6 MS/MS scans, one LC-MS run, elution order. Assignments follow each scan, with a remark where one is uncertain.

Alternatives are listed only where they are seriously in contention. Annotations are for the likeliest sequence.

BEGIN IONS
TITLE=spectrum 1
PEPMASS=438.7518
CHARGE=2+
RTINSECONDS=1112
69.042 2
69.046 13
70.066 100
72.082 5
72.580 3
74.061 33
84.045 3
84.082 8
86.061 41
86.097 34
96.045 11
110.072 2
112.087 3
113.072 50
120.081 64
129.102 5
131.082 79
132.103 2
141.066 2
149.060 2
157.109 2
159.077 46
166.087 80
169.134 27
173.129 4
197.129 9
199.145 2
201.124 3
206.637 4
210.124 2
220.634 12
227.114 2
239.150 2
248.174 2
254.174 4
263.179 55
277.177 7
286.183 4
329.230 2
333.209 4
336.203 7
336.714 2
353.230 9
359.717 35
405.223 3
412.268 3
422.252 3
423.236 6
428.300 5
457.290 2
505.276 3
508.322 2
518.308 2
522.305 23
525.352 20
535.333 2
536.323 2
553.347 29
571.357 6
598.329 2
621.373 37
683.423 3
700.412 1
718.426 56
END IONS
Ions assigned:
| m/z | ion |
|---|---|
| 70.066 | imm P |
| 166.087 | y1 |
| 131.082 | a2 |
| 120.081 | imm F |
| 718.426 | y6 |
| 159.077 | b2 |
| 621.373 | y5 |
| 359.717 | y6++ |
| 86.097 | imm L/I |
| 74.061 | imm T |
| 553.347 | internal PVRSI |
| 169.134 | internal PV-CO |
| 522.305 | y4 |
| 353.230 | internal PVR |
| 197.129 | internal PV |
| 72.082 | imm V |
| 173.129 | internal SI-CO |
| 112.087 | imm R-NH3 |
| 201.124 | internal SI |
| 505.276 | y4-NH3 |
| 598.329 | b6 |
| 141.066 | b2-H2O |
| 700.412 | y6-H2O |
Plausible peptides:
#1 GTPVRSIF [0.90]
Calculated monoisotopic mass: 875.4865 Da
Explained intensity: 69%
Bond coverage: 5 of 7
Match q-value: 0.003
From protein: Putative Vitamin B12 transporter BtuB (NITMOv2_1830, A0A0K2GBC1)
Precursor neutral mass: 875.489 Da

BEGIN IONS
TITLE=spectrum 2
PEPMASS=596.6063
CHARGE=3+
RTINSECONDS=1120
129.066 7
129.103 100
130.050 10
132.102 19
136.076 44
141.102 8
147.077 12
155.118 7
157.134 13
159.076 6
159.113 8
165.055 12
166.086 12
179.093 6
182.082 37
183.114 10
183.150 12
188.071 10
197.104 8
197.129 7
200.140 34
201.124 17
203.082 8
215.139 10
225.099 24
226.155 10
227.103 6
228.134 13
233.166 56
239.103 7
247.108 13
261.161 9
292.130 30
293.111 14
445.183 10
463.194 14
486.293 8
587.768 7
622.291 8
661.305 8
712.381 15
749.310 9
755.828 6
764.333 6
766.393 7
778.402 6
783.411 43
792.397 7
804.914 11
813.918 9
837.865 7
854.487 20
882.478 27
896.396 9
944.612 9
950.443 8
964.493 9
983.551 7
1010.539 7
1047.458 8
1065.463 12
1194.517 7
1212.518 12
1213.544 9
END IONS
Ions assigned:
| m/z | ion |
|---|---|
| 233.166 | a2 |
| 136.076 | imm Y |
| 182.082 | y1 |
| 463.194 | y4 |
| 445.183 | y4-H2O |
| 261.161 | b2 |
| 1213.544 | y10 |
| 239.103 | y2 |
| 837.865 | y14++ |
| 755.828 | y13-NH3++ |
| 764.333 | y13++ |
Plausible peptides:
#1 IFDQARYDQTSHSGY [0.90]
Calculated monoisotopic mass: 1786.7911 Da
Explained intensity: 22%
Bond coverage: 6 of 14
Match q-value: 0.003
From protein: Glutamine synthetase (glnA, A0A0K2G9R8)
Precursor neutral mass: 1786.797 Da

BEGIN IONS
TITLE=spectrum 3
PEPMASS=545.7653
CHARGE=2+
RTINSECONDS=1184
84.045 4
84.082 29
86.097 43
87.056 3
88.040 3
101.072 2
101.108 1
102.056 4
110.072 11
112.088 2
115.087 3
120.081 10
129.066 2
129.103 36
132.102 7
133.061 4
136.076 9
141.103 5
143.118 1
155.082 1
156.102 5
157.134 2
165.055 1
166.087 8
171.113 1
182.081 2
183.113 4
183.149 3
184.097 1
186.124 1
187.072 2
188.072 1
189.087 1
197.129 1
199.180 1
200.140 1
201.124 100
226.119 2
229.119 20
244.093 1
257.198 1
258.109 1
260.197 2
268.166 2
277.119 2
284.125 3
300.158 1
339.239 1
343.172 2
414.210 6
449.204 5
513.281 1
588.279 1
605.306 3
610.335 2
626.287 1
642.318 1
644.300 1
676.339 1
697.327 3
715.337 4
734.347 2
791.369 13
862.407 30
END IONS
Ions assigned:
| m/z | ion |
|---|---|
| 201.124 | a2 |
| 86.097 | imm L/I |
| 862.407 | y8 |
| 229.119 | b2 |
| 791.369 | y7 |
| 120.081 | imm F |
| 166.087 | y1 |
| 414.210 | internal AGER |
| 449.204 | y4 |
| 84.045 | imm E-H2O |
| 102.056 | imm E |
| 605.306 | y5 |
| 284.125 | internal PGE |
| 88.040 | a1 |
| 112.088 | imm R-NH3 |
| 101.072 | internal AG-CO |
| 343.172 | internal GER |
| 734.347 | y6 |
| 187.072 | internal GE |
| 277.119 | y2-H2O |
| 129.066 | internal AG |
| 300.158 | b3 |
| 155.082 | internal PG |
| 588.279 | y5-NH3 |
| 642.318 | b6 |
| 258.109 | internal AGE |
Plausible peptides:
#1 DIAGERPGEF [0.95]
Calculated monoisotopic mass: 1089.5091 Da
Explained intensity: 64%
Bond coverage: 6 of 9
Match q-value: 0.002
From protein: Lipoprotein (NITMOv2_0584, A0A0K2G7W4)
Precursor neutral mass: 1089.516 Da

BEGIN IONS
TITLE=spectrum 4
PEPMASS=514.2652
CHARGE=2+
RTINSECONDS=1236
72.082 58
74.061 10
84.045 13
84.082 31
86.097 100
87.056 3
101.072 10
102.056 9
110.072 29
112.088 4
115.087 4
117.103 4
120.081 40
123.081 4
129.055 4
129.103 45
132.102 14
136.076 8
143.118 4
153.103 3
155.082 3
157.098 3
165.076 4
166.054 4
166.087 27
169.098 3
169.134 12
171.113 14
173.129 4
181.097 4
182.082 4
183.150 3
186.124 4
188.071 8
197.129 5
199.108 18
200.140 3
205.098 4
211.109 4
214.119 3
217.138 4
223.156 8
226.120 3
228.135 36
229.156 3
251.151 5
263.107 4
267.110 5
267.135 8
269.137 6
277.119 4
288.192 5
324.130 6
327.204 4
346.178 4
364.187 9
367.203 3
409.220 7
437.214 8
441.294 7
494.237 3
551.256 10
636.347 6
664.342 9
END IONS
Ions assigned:
| m/z | ion |
|---|---|
| 86.097 | imm L/I |
| 72.082 | imm V |
| 120.081 | imm F |
| 228.135 | b2 |
| 110.072 | imm H |
| 166.087 | y1 |
| 199.108 | internal PT |
| 171.113 | internal GI |
| 84.045 | imm E-H2O |
| 74.061 | imm T |
| 101.072 | imm Q |
| 551.256 | b5 |
| 364.187 | y3 |
| 664.342 | b6 |
| 102.056 | imm E |
| 267.135 | y2 |
| 437.214 | internal HEGI |
| 636.347 | a6 |
| 324.130 | internal HEG |
| 267.110 | internal HE |
| 181.097 | internal PT-H2O |
| 143.118 | internal GI-CO |
| 211.109 | b2-NH3 |
| 346.178 | y3-H2O |
| 200.140 | a2 |
| 494.237 | b4 |
Plausible peptides:
#1 VQHEGIPTF [0.90]
Calculated monoisotopic mass: 1026.5134 Da
Explained intensity: 64%
Bond coverage: 6 of 8
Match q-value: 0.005
From protein: Adenosylhomocysteinase (ahcY, A0A0K2G8F8)
Precursor neutral mass: 1026.516 Da

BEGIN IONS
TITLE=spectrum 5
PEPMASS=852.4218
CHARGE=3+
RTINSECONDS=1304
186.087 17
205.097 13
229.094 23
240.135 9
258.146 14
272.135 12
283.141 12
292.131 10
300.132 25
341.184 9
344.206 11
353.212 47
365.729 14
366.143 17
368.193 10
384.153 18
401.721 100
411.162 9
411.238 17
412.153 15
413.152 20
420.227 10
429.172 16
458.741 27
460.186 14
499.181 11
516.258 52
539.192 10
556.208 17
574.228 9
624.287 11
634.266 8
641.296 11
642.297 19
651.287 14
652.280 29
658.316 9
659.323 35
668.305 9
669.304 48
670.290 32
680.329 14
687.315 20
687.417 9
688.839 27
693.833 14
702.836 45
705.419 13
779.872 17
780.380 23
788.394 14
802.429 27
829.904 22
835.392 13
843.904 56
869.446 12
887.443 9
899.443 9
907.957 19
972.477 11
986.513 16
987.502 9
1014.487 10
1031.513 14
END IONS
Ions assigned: none
Plausible peptides: unassigned
Precursor neutral mass: 2554.244 Da

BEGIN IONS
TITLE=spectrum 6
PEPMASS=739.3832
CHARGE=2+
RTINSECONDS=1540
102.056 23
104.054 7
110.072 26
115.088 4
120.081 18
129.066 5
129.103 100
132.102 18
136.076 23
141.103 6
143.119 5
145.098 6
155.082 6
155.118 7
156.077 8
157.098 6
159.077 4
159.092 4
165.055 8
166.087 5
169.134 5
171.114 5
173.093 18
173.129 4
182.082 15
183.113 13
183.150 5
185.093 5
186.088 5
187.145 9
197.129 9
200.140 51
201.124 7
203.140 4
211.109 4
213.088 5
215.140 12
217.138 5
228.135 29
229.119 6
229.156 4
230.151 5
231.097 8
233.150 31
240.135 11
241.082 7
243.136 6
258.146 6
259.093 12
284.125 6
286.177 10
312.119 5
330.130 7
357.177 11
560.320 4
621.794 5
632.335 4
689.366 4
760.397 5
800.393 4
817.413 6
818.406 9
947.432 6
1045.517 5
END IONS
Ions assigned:
| m/z | ion |
|---|---|
| 200.140 | a2 |
| 233.150 | y2 |
| 228.135 | b2 |
| 102.056 | imm E |
| 120.081 | imm F |
| 132.102 | y1 |
| 215.140 | y2-H2O |
| 357.177 | b3 |
| 286.177 | y3-H2O |
| 330.130 | internal EEA |
| 817.413 | b7 |
| 760.397 | b6 |
| 312.119 | internal EEA-H2O |
| 1045.517 | b9 |
| 632.335 | b5 |
| 800.393 | b7-NH3 |
| 211.109 | b2-NH3 |
Plausible peptides:
#1 NLEKFQGVEEATL [0.99]
Calculated monoisotopic mass: 1476.7460 Da
Explained intensity: 35%
Bond coverage: 8 of 12
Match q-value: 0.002
From protein: Putative VacJ-like lipoprotein (NITMOv2_4549, A0A0K2GJ00)
Precursor neutral mass: 1476.752 Da

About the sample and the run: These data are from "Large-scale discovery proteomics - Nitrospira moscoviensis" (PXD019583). The sample is from Nitrospira moscoviensis. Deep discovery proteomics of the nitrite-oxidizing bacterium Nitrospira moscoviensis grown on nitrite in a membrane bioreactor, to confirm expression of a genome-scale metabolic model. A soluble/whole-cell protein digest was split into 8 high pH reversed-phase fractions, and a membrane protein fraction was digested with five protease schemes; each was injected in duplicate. The sample: strain: M-1; genome: NZ_CP011801.1; material: cells; medium: NOB mineral salts medium with nitrite; setting: membrane bioreactor, steady state; extract: membrane protein fraction (DDM solubilised). Protease: chymotrypsin. MS instrument: Q Exactive.